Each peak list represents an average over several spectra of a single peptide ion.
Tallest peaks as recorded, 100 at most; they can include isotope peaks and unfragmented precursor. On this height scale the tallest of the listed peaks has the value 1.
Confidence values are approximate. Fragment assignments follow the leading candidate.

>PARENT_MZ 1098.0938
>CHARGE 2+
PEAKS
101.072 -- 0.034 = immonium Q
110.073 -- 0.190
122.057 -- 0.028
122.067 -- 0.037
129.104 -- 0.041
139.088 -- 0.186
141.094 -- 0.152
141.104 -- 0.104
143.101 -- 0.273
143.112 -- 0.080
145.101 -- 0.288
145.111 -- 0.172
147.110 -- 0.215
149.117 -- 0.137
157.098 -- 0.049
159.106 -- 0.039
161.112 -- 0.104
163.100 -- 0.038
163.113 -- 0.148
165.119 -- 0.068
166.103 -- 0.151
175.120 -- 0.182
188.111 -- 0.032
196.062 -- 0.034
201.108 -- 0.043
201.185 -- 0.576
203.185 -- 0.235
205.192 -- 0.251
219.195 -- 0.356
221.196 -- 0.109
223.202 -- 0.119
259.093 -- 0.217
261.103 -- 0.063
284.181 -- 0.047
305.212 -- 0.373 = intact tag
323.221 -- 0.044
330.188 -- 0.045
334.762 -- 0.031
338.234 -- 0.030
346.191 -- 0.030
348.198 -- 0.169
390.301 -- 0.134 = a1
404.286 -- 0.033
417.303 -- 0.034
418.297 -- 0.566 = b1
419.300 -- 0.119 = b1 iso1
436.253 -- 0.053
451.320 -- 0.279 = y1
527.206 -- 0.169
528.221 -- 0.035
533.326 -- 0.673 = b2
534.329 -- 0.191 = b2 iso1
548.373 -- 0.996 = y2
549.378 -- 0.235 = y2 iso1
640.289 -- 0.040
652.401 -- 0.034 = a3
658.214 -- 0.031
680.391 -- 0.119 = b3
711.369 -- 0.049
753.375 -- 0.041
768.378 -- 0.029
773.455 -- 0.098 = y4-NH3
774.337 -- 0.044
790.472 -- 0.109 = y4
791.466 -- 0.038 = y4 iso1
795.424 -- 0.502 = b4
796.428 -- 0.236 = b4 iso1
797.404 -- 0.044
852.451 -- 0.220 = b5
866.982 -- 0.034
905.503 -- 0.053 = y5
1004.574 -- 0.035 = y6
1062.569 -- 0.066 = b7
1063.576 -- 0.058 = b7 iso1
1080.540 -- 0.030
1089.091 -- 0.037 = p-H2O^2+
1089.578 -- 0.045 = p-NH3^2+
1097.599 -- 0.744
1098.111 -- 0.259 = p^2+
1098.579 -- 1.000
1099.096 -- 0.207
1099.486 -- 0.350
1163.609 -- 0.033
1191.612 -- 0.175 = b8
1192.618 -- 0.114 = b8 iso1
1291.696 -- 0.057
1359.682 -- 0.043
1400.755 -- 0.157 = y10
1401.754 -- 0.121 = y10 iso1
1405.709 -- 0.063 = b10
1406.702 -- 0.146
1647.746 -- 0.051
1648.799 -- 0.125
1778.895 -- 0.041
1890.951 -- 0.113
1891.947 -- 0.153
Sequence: [+304.2054]-IDFDGPLEVDQNPK[+304.2054]
Assignment confidence: 0.99
Elemental formula: C84[13C]14H155N23[15N]2O31
Calculated mass: 2194.1731 Da
Explained intensity: 41%
Bond coverage: 11 of 13
Order taken from the database: P6-L7, Q11-N12

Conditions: The sample material stems from Escherichia coli. Fragmentation = HCD.